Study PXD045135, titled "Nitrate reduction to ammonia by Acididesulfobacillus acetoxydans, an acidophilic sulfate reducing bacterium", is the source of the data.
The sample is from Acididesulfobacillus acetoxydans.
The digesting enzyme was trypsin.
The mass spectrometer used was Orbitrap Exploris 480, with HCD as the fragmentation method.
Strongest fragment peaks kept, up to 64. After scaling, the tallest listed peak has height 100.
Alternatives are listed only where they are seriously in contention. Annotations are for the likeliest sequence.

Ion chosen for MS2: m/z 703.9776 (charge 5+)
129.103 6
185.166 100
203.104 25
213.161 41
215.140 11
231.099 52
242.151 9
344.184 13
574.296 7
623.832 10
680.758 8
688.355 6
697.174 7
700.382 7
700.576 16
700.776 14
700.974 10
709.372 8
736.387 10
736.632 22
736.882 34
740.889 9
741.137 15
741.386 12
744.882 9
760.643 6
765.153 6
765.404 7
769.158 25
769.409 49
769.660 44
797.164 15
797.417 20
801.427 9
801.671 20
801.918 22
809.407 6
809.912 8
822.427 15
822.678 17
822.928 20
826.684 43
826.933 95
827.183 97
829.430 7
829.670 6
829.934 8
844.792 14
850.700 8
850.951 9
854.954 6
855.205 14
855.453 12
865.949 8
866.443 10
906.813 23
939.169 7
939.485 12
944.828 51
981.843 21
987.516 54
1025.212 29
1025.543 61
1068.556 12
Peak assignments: y(10) 2+ (574.30); y(11) 2+ +V (623.83); y(13) 2+ +NQ (744.88); y(14) 2+ +E (809.41); y(15) 2+ +L (865.95); y(21) 3+ (844.79); y(23) 3+ +GE (906.81); y(24) 3+ +N (944.83); y(25) 3+ +Q (987.52); y(26) 3+ +I (1025.21); b(2) +VL (213.16); a(2) (185.17); p-H2O 5+ (700.38); p-NH3 5+ (700.58); internal LTE (344.18); p-NH3 5+ isotope (700.78); p-NH3 5+ 2nd isotope (700.97); y(14) 2+ isotope (809.91); y(15) 2+ isotope (866.44); y(26) 3+ isotope (1025.54)
ID: VLTEIQNGEFAKRWLLENQVNRPAFNAMAR (90%)
PTMs: none | Elemental formula: C156H247N47O44S | Error: +7.4 ppm | Bonds covered: 11 of 29 | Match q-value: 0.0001 | Precursor neutral mass: 3514.852 Da